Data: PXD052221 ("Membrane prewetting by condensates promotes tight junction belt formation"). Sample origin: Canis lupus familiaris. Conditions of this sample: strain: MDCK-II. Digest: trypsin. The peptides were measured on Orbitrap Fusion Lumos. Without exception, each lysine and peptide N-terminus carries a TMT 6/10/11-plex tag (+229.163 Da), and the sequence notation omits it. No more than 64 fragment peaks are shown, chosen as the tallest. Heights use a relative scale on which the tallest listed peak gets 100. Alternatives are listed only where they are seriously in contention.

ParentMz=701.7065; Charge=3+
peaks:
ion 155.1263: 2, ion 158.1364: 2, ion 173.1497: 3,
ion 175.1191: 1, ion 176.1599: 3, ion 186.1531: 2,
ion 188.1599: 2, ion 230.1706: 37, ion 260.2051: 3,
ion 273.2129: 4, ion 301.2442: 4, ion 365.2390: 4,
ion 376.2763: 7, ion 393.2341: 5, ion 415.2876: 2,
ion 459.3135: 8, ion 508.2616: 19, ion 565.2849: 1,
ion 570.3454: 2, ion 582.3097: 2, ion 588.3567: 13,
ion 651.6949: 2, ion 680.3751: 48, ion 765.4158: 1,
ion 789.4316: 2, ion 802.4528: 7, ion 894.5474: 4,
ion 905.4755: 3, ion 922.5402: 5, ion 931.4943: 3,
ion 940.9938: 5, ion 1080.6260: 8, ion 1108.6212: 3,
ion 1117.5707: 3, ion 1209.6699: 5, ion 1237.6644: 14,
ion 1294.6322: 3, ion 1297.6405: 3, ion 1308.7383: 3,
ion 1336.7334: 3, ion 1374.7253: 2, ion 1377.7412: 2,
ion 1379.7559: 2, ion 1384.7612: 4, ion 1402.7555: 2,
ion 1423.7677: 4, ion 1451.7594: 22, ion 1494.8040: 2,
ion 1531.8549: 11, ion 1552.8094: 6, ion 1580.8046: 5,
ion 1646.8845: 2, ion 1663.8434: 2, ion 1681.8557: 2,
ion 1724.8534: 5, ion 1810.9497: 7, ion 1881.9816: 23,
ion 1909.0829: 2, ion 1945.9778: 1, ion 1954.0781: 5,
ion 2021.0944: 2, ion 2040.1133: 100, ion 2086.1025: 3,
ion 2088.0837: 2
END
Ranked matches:
1. YDGKWEVDEM[Oxidation]K, 0.99
Mods: oxidation on M10 | Formula: C86[13C]12H150N17[15N]3O28S | Monoisotopic mass: 2102.0963 Da | Precursor error: +0.7 ppm | Bond coverage: 10 of 10 | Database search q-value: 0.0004 | Taxon: Canis lupus | Precursor neutral mass: 2102.098 Da
Annotation: {"376.2763": "y1", "393.2341": "b1", "508.2616": "b2", "565.2849": "b3", "922.5402": "b4", "1108.6212": "b5", "1237.6644": "b6", "1336.7334": "b7", "1451.7594": "b8", "1580.8046": "b9", "459.3135": "y2-CH4SO", "588.3567": "y3-CH4SO", "802.4528": "y5-CH4SO", "931.4943": "y6-CH4SO", "1117.5707": "y7-CH4SO", "1531.8549": "y9-CH4SO", "789.4316": "y9-H2O^2", "1646.8845": "y10-CH4SO", "1663.8434": "b10-CH4SO", "365.2390": "a1", "894.5474": "a4", "1080.6260": "a5", "1209.6699": "a6", "1308.7383": "a7", "1423.7677": "a8", "1552.8094": "a9", "680.3751": "precursor-CH4SO^3", "230.1706": "whole tag"}